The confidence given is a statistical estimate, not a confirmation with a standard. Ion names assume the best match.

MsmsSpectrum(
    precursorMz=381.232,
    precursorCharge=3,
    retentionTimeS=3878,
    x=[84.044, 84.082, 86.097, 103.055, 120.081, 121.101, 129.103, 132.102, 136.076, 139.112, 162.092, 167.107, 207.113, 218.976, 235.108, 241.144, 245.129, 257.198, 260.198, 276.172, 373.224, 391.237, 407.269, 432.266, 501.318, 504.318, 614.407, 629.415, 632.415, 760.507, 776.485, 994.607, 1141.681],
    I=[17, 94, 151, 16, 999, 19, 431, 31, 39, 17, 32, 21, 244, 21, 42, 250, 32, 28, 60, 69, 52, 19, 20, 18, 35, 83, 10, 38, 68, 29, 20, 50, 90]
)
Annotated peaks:
132.10 y1 +L
260.20 y2 +K
407.27 y3 +F
504.32 y4 +P
632.42 y5 +K
760.51 y6 +K
994.61 y8 +SF
235.11 b2 +FS
207.11 a2
1141.68 p
245.13 internal-PF
257.20 internal-KK
276.17 internal-FK
373.22 internal-KPF
501.32 internal-FKKP
84.08 imm(K-17)
86.10 imm(L/I)
120.08 imm(F)
Putative peptide: FSFKKPFKL
Probability correct: 99%
Molecular formula: C59H88N12O11
Bonds covered: 8 of 8
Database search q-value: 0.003
Species: Homo sapiens
Observed mass: 1140.674 Da

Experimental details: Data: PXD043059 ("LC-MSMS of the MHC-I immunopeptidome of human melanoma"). The sample derives from Homo sapiens. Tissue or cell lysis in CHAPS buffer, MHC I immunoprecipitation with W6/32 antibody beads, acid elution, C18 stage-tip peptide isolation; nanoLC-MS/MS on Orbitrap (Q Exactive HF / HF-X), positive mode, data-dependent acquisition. Conditions of this sample: extract: MHC class I immunoprecipitated peptides. Measurement was carried out with no protease digestion.